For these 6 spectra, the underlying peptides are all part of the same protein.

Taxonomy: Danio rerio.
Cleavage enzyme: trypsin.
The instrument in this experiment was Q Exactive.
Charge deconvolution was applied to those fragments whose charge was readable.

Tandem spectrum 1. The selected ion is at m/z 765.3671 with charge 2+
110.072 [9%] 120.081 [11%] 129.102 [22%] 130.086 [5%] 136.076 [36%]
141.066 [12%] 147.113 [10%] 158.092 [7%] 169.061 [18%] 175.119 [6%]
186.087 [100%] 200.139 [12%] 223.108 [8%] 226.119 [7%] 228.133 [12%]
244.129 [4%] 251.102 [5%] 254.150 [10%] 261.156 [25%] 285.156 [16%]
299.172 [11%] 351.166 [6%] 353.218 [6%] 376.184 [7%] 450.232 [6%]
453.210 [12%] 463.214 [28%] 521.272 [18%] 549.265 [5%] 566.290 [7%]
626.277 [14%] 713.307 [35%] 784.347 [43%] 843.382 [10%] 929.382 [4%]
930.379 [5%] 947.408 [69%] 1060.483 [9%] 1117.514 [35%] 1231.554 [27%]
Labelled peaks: 129.102: y1-18, 130.086: y1-17, 136.076: imm(Y), 147.113: y1, 158.092: a2, 169.061: b2-17, 186.087: b2, 200.139: NL-28 internal, 223.108: SY-28 internal, 228.133: NL internal, 244.129: y2-17, 251.102: SY internal, 261.156: y2, 285.156: LNG internal, 299.172: b3, 376.184: y3, 453.210: b5-17, 463.214: y4, 566.290: b6-17, 626.277: y5, 713.307: y6, 784.347: y7, 930.379: y8-17, 947.408: y8, 1060.483: y9, 1117.514: y10, 1231.554: y11
Possible peptides:
#1 ANLNGLYASYSDNK, probability 0.99

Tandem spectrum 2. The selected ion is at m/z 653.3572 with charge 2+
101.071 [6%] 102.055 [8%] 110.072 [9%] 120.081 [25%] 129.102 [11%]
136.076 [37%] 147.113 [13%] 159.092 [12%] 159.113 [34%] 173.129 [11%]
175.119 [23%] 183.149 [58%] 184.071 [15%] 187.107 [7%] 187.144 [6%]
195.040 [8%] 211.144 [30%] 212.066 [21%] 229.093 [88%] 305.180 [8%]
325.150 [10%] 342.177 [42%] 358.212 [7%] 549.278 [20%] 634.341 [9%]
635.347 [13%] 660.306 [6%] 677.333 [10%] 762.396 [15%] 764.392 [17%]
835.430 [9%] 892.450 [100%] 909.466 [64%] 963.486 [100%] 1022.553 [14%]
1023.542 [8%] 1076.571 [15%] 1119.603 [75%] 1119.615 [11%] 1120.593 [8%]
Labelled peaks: 101.071: imm(Q), 120.081: imm(F), 129.102: y1-18, 147.113: y1, 159.113: a2, 187.107: b2, 305.180: y3, 358.212: PLF internal, 634.341: y6, 762.396: y7, 909.466: y8, 1022.553: y9, 1119.603: y10
Possible peptides:
#1 SVPLFQDTLSAK, probability 0.99

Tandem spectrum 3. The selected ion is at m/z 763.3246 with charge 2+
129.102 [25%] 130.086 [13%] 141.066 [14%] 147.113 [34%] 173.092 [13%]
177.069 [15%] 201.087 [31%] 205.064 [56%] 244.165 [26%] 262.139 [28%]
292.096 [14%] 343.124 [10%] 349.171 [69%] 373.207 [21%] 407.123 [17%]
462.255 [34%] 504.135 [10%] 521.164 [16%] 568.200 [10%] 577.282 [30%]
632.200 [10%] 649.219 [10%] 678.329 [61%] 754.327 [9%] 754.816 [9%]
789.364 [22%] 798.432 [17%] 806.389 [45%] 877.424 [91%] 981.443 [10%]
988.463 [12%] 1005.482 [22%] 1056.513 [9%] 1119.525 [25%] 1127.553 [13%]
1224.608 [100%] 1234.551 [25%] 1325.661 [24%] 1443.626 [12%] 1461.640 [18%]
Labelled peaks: 129.102: y1-18, 130.086: y1-17, 141.066: b2-64, 147.113: y1, 177.069: a2, 205.064: b2, 262.139: y2, 292.096: b3, 343.124: b4-64, 349.171: y3, 407.123: b4, 462.255: y4, 504.135: b5-17, 521.164: b5, 577.282: y5, 632.200: b6-17, 649.219: b6, 678.329: y6, 754.816: precursor-17^2, 789.364: y7-17, 806.389: y7, 877.424: y8, 988.463: y9-17, 1005.482: y9, 1119.525: y10, 1234.551: y11
Possible peptides:
#1 M[Oxidation]GSDNQAQTDLSDK, probability 0.99

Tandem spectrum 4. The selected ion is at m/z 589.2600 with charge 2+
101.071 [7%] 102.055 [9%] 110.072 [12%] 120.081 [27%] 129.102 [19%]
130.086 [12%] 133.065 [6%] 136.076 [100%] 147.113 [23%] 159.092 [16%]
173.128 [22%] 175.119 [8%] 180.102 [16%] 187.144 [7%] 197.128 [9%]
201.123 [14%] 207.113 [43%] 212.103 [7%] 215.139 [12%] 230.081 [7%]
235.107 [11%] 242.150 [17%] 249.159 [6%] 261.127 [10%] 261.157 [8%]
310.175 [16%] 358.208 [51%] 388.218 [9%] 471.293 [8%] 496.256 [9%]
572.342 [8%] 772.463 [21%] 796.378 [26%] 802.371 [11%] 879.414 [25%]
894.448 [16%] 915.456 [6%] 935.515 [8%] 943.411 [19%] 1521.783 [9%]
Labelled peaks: 129.102: y1-18, 130.086: y1-17, 136.076: imm(Y), 147.113: y1, 159.092: imm(W), 207.113: a2, 235.107: b2, 310.175: y2, 496.256: y3, 796.378: y6, 879.414: y7-64, 943.411: y7
Possible peptides:
#1 AYM[Oxidation]GGWWYK, probability 0.99

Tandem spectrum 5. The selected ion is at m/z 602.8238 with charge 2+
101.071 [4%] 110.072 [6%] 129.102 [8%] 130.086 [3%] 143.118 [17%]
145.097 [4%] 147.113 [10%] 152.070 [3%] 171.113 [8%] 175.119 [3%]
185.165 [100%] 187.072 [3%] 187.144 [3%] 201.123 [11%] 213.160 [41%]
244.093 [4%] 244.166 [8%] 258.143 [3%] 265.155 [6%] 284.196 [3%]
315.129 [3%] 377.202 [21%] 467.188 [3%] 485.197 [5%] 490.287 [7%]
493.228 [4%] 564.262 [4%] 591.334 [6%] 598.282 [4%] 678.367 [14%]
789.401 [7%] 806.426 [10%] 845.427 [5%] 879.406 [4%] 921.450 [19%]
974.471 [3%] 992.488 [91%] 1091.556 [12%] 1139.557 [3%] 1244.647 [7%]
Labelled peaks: 101.071: imm(Q), 129.102: y1-18, 130.086: y1-17, 143.118: VA-28 internal, 147.113: y1, 171.113: VA internal, 185.165: a2, 187.072: AD internal, 213.160: b2, 244.093: DQ internal, 258.143: y2-18, 284.196: b3, 315.129: ADQ internal, 377.202: y3, 490.287: y4, 591.334: y5, 678.367: y6, 789.401: y7-17, 806.426: y7, 921.450: y8, 974.471: y9-18, 992.488: y9, 1091.556: y10
Possible peptides:
#1 IVADQSTITEK, probability 0.99

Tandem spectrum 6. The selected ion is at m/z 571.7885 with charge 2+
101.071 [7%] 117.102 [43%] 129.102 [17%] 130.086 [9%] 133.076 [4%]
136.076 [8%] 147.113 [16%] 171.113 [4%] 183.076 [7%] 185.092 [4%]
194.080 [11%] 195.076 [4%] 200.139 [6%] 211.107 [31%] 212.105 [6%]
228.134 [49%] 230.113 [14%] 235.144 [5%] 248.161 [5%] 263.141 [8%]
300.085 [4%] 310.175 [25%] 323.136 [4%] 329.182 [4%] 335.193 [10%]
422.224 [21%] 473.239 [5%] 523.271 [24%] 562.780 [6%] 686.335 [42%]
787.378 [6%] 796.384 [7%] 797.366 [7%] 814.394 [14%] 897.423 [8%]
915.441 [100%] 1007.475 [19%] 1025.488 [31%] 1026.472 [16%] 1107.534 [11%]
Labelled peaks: 101.071: imm(Q), 129.102: y1-18, 130.086: y1-17, 136.076: imm(Y), 147.113: y1, 200.139: a2, 211.107: b2-17, 212.105: QT-18 internal, 228.134: b2, 230.113: QT internal, 248.161: y2, 329.182: b3, 335.193: y3, 422.224: y4, 523.271: y5, 562.780: precursor-18^2, 686.335: y6, 796.384: y7-18, 797.366: y7-17, 814.394: y7, 897.423: y8-18, 915.441: y8, 1025.488: y9-18, 1026.472: y9-17
Possible peptides:
#1 VQTQYTSSTK, probability 0.99

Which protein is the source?
Uncharacterized protein tnxba isoform X1 (tnxba, A0AC58HJB9).